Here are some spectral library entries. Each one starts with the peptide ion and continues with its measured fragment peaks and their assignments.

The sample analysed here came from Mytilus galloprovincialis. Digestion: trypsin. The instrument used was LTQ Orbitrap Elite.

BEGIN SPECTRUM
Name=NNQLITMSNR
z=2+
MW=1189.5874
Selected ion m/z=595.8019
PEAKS
[101.071,21](imm Q) [132.077,13] [141.102,13] [157.097,8]
[167.045,16] [170.056,8] [175.119,41](y1) [184.072,39](int. SN-H2O)
[195.040,21] [197.128,17] [199.181,10](int. LI-CO) [201.099,9](a2)
[202.082,11](int. SN) [204.134,18] [205.101,15](int. TM-CO) [209.056,10]
[212.067,41](b2-NH3) [214.155,17](int. QL-CO) [226.082,10] [227.175,10](int. LI)
[229.093,50](b2) [230.170,35] [233.095,9](int. TM) [242.150,9](int. QL)
[243.109,19](int. NQ) [246.119,17] [253.094,11] [253.242,42]
[253.254,17] [255.109,12] [255.248,18] [255.261,20]
[257.268,17] [259.262,19] [259.274,17] [272.135,22](y2-NH3)
[281.088,12] [283.115,11] [289.162,8](y2) [295.104,10]
[306.072,11] [315.177,15] [323.099,29] [340.125,23](b3-NH3)
[342.141,19] [357.152,35](b3) [359.168,24](y3-NH3) [359.213,25]
[376.194,24](y3) [376.276,11] [391.162,8] [456.265,13]
[507.234,28](y4) [559.311,8] [564.255,9] [587.305,24]
[591.255,9](y5-NH3) [608.282,100](y5) [715.368,9] [721.366,78](y6)
[834.451,46](y7) [844.437,9] [873.432,12] [962.507,12](y8)
END SPECTRUM
Probability correct: 0.99

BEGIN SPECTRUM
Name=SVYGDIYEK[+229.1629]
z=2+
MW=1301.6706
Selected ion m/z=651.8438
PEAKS
[110.071,5] [114.091,3] [119.049,2] [122.071,6]
[136.076,100](imm Y) [147.044,2] [148.076,2] [150.066,4]
[159.113,64](a2) [167.093,25] [173.150,3] [175.119,3]
[181.061,2] [186.153,2] [187.107,14](b2) [188.159,2]
[193.097,3](int. YG-CO) [201.123,10](int. DI-CO) [221.092,12](int. YG) [227.175,3]
[229.118,2](int. DI) [230.170,31](intact tag) [235.144,2](int. VY-CO) [251.103,3]
[251.248,22] [253.241,55] [255.249,20] [255.261,23]
[257.267,17] [259.262,17] [259.274,16] [263.138,2](int. VY)
[265.093,5] [265.118,2](int. YE-CO) [277.154,2](int. IY) [279.097,2]
[282.119,3] [293.113,4](int. YE) [310.115,10] [319.091,2]
[332.159,2](b3-H2O) [336.119,36](int. YGD) [351.780,2] [375.270,2]
[376.276,32](y1) [408.138,2] [421.207,3] [487.307,5](y2-H2O)
[489.361,5] [505.318,28](y2) [527.260,6] [557.194,2]
[602.215,3] [602.439,4] [668.382,42](y3) [781.465,8](y4)
[836.460,2] [896.480,4] [911.906,2] [935.309,2]
[953.516,9](y6) [1016.694,2] [1116.553,3] [1145.002,2]
END SPECTRUM
Probability correct: 0.99